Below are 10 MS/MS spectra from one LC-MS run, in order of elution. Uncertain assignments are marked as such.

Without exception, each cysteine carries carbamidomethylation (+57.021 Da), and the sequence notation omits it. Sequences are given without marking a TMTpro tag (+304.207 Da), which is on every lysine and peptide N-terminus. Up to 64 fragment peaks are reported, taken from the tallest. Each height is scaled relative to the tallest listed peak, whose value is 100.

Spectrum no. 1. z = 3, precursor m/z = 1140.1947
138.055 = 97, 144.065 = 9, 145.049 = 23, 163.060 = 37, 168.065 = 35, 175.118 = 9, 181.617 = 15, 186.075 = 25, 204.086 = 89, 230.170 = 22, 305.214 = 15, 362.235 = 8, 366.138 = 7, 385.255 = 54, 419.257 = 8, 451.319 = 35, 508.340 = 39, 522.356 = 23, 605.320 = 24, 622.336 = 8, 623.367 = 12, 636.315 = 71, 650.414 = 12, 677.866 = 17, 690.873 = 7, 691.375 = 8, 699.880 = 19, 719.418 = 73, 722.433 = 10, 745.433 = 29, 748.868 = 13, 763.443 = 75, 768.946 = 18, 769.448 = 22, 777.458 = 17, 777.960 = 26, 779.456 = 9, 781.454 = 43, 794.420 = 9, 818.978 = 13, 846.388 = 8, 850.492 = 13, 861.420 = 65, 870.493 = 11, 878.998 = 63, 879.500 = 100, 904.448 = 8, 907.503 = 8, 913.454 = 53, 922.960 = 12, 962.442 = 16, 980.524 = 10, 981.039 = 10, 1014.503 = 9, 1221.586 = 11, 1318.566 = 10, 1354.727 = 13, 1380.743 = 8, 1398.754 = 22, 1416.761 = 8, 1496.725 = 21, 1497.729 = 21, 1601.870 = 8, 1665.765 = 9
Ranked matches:
- N[+1864.6342]ATLAEQAK: 90%
PTMs: an N-glycan of composition HexNAc2Hex9 on N1 | Mass error: +6.2 ppm | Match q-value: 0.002
Identified fragments: 879.500 Y1(2+) iso1, 138.055 oxonium HexNAc fragment, 204.086 oxonium HexNAc, 878.998 Y1(2+), 451.319 y1, 168.065 oxonium HexNAc-2H2O, 777.960 Y0(2+) iso1, 186.075 oxonium HexNAc-H2O, 522.356 y2, 777.458 Y0(2+), 305.214 tag ion, 850.492 y5, 650.414 y3, 779.456 y4, 144.065 oxonium HexNAc fragment, 419.257 b1, 366.138 oxonium HexHexNAc

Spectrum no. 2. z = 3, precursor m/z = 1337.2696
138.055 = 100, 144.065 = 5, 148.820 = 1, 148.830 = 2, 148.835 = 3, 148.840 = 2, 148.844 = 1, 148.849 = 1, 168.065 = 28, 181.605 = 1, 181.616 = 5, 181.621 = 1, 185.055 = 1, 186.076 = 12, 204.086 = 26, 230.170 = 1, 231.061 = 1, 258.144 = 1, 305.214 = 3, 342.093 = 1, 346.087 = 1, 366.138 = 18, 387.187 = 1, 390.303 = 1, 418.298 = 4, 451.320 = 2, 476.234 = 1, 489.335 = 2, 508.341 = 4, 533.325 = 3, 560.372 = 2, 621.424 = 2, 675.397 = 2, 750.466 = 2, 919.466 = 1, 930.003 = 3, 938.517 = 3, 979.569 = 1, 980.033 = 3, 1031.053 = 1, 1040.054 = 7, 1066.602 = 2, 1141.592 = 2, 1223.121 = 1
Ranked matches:
- LDNYSTQELGK carrying about 2134 Da of N-glycan of unsettled composition: 90%
Identified fragments: 138.055 oxonium HexNAc fragment, 168.065 oxonium HexNAc-2H2O, 204.086 oxonium HexNAc, 366.138 oxonium HexHexNAc, 186.076 oxonium HexNAc-H2O, 1040.054 Y1(2+), 144.065 oxonium HexNAc fragment, 418.298 b1, 508.341 y2, 533.325 b2, 305.214 tag ion, 938.517 Y0(2+), 451.320 y1, 750.466 y4, 621.424 y3, 1141.592 Y2(2+), 1066.602 y7, 390.303 a1, 979.569 y6

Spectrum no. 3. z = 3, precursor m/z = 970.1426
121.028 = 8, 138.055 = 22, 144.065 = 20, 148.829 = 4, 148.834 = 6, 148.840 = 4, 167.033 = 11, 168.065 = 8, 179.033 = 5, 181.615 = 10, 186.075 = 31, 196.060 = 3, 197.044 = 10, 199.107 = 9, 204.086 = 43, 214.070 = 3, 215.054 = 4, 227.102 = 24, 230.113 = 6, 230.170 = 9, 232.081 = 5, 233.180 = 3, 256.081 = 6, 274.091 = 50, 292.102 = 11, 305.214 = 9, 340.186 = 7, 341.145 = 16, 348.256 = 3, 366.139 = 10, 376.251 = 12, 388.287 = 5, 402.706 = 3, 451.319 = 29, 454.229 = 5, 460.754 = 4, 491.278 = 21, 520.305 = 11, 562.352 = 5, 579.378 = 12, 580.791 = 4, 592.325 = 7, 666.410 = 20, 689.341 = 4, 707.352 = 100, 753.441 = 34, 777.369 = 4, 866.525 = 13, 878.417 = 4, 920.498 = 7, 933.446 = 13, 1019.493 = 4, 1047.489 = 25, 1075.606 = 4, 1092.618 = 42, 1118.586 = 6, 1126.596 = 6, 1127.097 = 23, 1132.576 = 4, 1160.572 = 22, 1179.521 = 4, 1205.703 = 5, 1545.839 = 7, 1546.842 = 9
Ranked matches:
- ADTDPENLPEISSQK with O-linked sugar of composition HexNAc1Hex1NeuAc1 (+656.228 Da) (unlocalised): 90%
Identified fragments: 707.352 b4, 274.091 oxonium NeuAc-H2O, 204.086 oxonium HexNAc, 1092.618 y7, 753.441 y4, 186.075 oxonium HexNAc-H2O, 451.319 y1, 1047.489 b7, 227.102 PE internal, 1160.572 b8, 138.055 oxonium HexNAc fragment, 491.278 b2, 144.065 oxonium HexNAc fragment, 666.410 y3, 341.145 PEN internal, 933.446 b6, 866.525 y5, 376.251 b1, 579.378 y2, 292.102 oxonium NeuAc, 366.139 oxonium HexHexNAc, 305.214 tag ion, 199.107 PE-CO internal, 1546.842 y11 iso1, 168.065 oxonium HexNAc-2H2O, 1545.839 y11, 340.186 LPE internal, 592.325 b3, 1126.596 Y0(2+), 1205.703 y8, 562.352 y2-NH3, 454.229 PENL internal, 1132.576 a8, 1019.493 a7, 689.341 b4-H2O, 348.256 a1

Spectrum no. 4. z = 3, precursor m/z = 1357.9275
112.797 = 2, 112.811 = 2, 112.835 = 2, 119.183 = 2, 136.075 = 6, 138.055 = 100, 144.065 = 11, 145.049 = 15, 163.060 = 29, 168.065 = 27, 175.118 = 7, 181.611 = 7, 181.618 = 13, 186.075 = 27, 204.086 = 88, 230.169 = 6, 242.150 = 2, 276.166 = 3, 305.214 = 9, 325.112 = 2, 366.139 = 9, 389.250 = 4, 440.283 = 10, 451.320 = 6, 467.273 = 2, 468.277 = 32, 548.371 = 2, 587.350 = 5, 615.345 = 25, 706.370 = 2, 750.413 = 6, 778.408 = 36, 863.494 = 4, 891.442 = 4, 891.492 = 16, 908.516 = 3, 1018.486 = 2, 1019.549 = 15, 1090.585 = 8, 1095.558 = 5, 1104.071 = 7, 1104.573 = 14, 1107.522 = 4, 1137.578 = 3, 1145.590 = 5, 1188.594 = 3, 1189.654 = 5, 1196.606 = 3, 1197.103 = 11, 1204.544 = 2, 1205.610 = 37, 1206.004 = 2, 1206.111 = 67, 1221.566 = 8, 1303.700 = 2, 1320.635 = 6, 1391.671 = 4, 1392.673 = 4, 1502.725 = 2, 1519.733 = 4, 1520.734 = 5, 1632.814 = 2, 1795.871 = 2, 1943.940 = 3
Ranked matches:
- YFYLQAVNSEGQN[+1864.6342]LTR: 90%
PTMs: an N-glycan of composition HexNAc2Hex9 on N13 | Mass error: -1.9 ppm | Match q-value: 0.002
Identified fragments: 138.055 oxonium HexNAc fragment, 204.086 oxonium HexNAc, 1206.111 Y1(2+) iso1, 1205.610 Y1(2+), 778.408 b3, 468.277 b1, 168.065 oxonium HexNAc-2H2O, 186.075 oxonium HexNAc-H2O, 615.345 b2, 891.492 b4, 1019.549 b5, 1104.573 Y0(2+) iso1, 144.065 oxonium HexNAc fragment, 440.283 a1, 366.139 oxonium HexHexNAc, 305.214 tag ion, 1090.585 b6, 175.118 y1, 1104.071 Y0(2+), 136.075 Y immonium, 750.413 a3, 587.350 a2, 1189.654 b7, 389.250 y3, 863.494 a4, 276.166 y2, 1188.594 y11, 242.150 LQ internal, 1303.700 b8, 1018.486 y9, 706.370 y13-H2O(2+)

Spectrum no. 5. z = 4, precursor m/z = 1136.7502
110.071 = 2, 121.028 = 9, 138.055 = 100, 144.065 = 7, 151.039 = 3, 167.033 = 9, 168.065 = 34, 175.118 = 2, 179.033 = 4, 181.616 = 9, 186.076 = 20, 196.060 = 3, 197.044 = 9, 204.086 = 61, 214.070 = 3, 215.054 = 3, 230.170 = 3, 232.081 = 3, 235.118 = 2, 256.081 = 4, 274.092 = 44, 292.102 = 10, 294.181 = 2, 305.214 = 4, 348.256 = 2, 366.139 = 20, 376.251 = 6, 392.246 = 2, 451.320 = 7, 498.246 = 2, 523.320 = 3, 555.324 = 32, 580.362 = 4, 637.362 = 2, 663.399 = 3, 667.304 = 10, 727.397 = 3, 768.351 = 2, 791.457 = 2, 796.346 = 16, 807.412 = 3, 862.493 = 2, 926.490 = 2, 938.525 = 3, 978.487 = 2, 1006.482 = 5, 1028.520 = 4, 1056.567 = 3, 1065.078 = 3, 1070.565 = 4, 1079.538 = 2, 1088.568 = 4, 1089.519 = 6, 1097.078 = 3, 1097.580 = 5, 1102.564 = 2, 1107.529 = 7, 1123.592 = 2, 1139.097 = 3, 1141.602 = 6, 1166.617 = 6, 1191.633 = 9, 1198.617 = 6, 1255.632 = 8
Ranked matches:
- AFNSTLPTMAQM[+15.9949]EK, glycosylated (about 2351 Da of glycan, composition uncertain): 90%
Identified fragments: 138.055 oxonium HexNAc fragment, 204.086 oxonium HexNAc, 168.065 oxonium HexNAc-2H2O, 186.076 oxonium HexNAc-H2O, 366.139 oxonium HexHexNAc, 1191.633 y8-CH4SO, 1255.632 y8, 144.065 oxonium HexNAc fragment, 451.320 y1, 376.251 b1, 1198.617 Y1(2+), 1097.580 Y0(2+) iso1, 580.362 y2, 305.214 tag ion, 1097.078 Y0(2+), 523.320 b2, 938.525 b6, 663.399 y3-CH4SO, 727.397 y3, 862.493 y5-CH4SO, 926.490 y5, 791.457 y4-CH4SO, 348.256 a1, 637.362 b3

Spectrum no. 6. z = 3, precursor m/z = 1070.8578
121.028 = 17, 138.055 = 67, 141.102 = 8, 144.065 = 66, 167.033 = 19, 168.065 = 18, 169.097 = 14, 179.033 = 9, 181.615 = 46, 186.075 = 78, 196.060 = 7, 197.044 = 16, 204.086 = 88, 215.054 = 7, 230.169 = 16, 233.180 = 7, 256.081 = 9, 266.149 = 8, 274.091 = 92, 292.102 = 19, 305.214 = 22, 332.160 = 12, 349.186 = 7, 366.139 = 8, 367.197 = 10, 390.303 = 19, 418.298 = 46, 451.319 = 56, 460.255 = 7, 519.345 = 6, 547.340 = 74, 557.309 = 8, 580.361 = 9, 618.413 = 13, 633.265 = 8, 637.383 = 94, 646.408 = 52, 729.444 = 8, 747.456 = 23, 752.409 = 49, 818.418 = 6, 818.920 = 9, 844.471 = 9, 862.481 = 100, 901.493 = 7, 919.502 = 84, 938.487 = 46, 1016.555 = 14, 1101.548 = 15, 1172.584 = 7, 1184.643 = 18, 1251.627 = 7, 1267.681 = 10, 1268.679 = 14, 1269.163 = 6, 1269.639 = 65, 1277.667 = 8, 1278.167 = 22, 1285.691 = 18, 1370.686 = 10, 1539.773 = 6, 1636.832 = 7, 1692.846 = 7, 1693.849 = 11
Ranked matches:
- LEVTDGPPATPAYWDGEK + O-linked sugar of composition HexNAc1Hex1NeuAc1 (+656.228 Da) (site open): 90%
Identified fragments: 862.481 b5, 637.383 y3, 274.091 oxonium NeuAc-H2O, 204.086 oxonium HexNAc, 919.502 b6, 186.075 oxonium HexNAc-H2O, 547.340 b2, 138.055 oxonium HexNAc fragment, 144.065 oxonium HexNAc fragment, 1269.639 y8, 451.319 y1, 646.408 b3, 752.409 y4, 938.487 y5, 418.298 b1, 747.456 b4, 305.214 tag ion, 1278.167 Y0(2+) iso1, 292.102 oxonium NeuAc, 390.303 a1, 1285.691 b10, 168.065 oxonium HexNAc-2H2O, 1184.643 b9, 1101.548 y6, 1016.555 b7, 169.097 PA internal, 1268.679 b10-H2O iso1, 618.413 a3, 332.160 PAY internal, 1693.849 y13 iso1, 367.197 PPAT internal, 1370.686 y9, 1267.681 b10-H2O, 580.361 y2, 844.471 b5-H2O, 818.920 y12(2+) iso1, 366.139 oxonium HexHexNAc, 729.444 b4-H2O, 266.149 PPA internal, 141.102 PA-CO internal, 1277.667 Y0(2+), 633.265 PAYWD internal, 1692.846 y13, 1251.627 y8-H2O, 901.493 b6-H2O, 1172.584 y7, 818.418 y12(2+), 519.345 a2

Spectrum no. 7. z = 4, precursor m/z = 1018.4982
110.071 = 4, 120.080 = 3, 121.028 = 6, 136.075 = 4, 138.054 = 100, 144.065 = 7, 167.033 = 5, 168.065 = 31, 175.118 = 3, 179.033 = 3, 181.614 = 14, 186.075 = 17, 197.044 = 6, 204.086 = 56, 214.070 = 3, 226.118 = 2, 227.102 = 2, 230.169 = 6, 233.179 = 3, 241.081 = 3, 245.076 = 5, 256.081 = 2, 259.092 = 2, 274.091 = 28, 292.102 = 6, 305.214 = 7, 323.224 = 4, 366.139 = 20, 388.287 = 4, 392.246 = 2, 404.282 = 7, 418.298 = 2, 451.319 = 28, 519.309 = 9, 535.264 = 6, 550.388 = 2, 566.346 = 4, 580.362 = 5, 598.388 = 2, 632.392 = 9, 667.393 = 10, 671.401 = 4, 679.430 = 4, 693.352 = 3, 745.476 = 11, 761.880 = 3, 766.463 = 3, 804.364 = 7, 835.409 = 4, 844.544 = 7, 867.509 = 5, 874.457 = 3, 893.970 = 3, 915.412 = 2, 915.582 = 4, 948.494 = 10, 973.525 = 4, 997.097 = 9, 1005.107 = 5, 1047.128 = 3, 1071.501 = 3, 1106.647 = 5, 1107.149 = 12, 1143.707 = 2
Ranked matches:
- VDIIVANLTVTDK carrying about 2061 Da of N-glycan of unsettled composition, taking the precursor as the M+1 isotope peak: 90%
Identified fragments: 138.054 oxonium HexNAc fragment, 204.086 oxonium HexNAc, 168.065 oxonium HexNAc-2H2O, 451.319 y1, 366.139 oxonium HexHexNAc, 186.075 oxonium HexNAc-H2O, 1107.149 Y1(2+) iso1, 745.476 b4, 667.393 y3, 519.309 b2, 632.392 b3, 144.065 oxonium HexNAc fragment, 305.214 tag ion, 844.544 b5, 404.282 b1, 1005.107 Y0(2+), 1106.647 Y1(2+), 867.509 y5, 566.346 y2, 915.582 b6, 766.463 y4

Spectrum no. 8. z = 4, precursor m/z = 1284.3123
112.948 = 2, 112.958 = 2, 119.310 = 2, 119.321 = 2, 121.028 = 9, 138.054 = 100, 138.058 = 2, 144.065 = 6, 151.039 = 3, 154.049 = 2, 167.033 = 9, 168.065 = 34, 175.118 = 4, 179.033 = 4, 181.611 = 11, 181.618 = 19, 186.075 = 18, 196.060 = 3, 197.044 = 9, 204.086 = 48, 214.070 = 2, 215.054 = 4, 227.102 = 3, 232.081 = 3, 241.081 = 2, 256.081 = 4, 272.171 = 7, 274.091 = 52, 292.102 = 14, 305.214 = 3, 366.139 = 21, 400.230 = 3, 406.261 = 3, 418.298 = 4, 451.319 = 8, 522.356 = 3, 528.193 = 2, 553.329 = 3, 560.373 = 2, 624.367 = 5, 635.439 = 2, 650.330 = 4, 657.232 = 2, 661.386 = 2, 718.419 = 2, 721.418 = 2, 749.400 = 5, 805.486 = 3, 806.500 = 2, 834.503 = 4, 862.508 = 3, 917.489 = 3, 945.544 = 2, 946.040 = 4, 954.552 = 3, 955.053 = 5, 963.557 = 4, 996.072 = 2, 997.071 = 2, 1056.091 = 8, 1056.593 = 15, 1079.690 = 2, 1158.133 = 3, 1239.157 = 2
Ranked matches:
- LGGWN[+3226.1323]ITGPWAK: 90%
PTMs: an N-glycan of composition HexNAc6Hex7NeuAc3 on N5 | Mass error: -0.7 ppm | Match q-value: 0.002
Identified fragments: 138.054 oxonium HexNAc fragment, 274.091 oxonium NeuAc-H2O, 204.086 oxonium HexNAc, 168.065 oxonium HexNAc-2H2O, 366.139 oxonium HexHexNAc, 186.075 oxonium HexNAc-H2O, 1056.593 Y1(2+) iso1, 292.102 oxonium NeuAc, 451.319 y1, 1056.091 Y1(2+), 144.065 oxonium HexNAc fragment, 955.053 Y0(2+) iso1, 418.298 b1, 963.557 y6, 522.356 y2, 862.508 y5, 954.552 Y0(2+), 805.486 y4, 305.214 tag ion, 945.544 b6, 528.193 oxonium Hex2HexNAc, 718.419 b4, 657.232 oxonium HexHexNAcNeuAc

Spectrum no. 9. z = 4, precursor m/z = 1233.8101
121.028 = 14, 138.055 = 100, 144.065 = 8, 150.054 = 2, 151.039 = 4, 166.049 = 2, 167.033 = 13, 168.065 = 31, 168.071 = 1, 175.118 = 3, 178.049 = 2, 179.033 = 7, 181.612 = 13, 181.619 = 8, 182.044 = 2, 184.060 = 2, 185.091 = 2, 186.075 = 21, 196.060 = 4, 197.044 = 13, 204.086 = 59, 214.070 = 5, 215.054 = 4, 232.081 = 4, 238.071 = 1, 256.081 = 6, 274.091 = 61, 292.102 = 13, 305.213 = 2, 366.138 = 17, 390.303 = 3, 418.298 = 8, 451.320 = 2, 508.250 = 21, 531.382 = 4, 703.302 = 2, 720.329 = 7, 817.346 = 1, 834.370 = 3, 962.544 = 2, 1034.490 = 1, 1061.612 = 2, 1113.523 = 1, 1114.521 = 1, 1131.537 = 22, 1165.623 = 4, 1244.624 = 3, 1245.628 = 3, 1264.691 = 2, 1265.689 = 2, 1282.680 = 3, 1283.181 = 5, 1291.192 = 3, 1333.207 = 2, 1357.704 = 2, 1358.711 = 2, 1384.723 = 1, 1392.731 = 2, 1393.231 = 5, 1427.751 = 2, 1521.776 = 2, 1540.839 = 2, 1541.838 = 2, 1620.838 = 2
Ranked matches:
- LLNTTDVYLLPSLNPDGFER plus an N-glycan near 2351 Da; its composition is open: 90%
Identified fragments: 138.055 oxonium HexNAc fragment, 204.086 oxonium HexNAc, 168.065 oxonium HexNAc-2H2O, 1131.537 y10, 508.250 y4, 186.075 oxonium HexNAc-H2O, 366.138 oxonium HexHexNAc, 144.065 oxonium HexNAc fragment, 418.298 b1, 720.329 y6, 1393.231 Y1(2+) iso1, 531.382 b2, 175.118 y1, 390.303 a1, 1245.628 y11 iso1, 834.370 y7, 1244.624 y11, 1291.192 Y0(2+), 305.213 tag ion, 1392.731 Y1(2+), 962.544 b6, 703.302 y6-NH3, 1061.612 b7, 1358.711 y12 iso1, 185.091 PS internal, 1357.704 y12, 1114.521 y10-NH3, 1034.490 y9, 817.346 y7-NH3, 1113.523 y10-H2O

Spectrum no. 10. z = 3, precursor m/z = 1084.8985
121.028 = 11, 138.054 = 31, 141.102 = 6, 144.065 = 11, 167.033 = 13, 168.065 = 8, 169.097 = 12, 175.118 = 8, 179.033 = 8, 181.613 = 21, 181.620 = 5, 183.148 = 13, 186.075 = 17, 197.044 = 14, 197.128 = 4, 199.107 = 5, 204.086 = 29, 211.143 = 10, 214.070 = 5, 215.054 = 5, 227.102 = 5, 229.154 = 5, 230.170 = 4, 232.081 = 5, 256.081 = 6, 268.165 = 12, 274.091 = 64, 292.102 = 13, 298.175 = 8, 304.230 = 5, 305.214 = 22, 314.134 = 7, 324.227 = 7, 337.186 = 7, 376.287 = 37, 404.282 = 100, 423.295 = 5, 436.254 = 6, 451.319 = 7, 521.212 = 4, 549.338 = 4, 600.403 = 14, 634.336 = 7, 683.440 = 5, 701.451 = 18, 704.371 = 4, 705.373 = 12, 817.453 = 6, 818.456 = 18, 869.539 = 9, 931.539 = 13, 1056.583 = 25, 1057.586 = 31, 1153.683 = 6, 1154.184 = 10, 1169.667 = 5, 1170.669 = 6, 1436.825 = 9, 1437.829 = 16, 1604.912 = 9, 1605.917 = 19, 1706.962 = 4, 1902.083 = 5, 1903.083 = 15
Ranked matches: no confident match

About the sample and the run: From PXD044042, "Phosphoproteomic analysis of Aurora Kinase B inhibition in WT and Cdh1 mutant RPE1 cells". The sample analysed here came from Homo sapiens. Experimental condition: strain: RPE1; material: cells; tmt mix: wild type and Cdh1 mutant, barasertib and untreated. The sample was digested using trypsin. Recorded with HCD fragmentation (instrument: Orbitrap Eclipse).